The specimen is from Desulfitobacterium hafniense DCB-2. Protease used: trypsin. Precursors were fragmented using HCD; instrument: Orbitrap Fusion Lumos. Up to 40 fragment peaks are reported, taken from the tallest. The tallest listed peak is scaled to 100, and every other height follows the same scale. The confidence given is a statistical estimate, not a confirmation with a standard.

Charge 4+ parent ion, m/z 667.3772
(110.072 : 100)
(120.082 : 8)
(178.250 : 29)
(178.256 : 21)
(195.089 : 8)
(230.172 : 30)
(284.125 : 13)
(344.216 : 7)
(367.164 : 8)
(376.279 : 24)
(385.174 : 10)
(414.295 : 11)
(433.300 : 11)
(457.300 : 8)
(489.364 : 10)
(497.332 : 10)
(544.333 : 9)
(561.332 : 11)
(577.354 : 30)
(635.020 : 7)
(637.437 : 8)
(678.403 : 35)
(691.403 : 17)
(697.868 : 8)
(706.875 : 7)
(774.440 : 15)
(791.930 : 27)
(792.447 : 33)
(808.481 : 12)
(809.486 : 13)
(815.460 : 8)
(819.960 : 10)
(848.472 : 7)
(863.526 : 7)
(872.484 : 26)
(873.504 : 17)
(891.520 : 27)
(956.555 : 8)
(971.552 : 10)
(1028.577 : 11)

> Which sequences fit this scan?
(tmt)-NISFTVHPGETVALVGHTGSGK(tmt)
Confidence: 0.99

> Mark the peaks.
376.279 y1; 433.300 y2; 577.354 y4; 678.403 y5; 815.460 y6; 872.484 y7; 971.552 y8; 819.960 y15 2+; 344.216 b1; 457.300 b2; 544.333 b3; 691.403 b4; 792.447 b5; 891.520 b6; 1028.577 b7; 706.875 b11 2+; 791.930 b13 2+; 848.472 b14 2+; 774.440 b5-H2O; 873.504 b6-H2O; 697.868 b11-H2O 2+; 863.526 a6; 195.089 GH internal; 284.125 PGE internal; 385.174 PGET internal; 110.072 H immonium; 120.082 F immonium; 230.172 whole tag

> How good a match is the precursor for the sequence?
The calculated m/z equals 667.3721; accordingly, the error equals +7.6 ppm.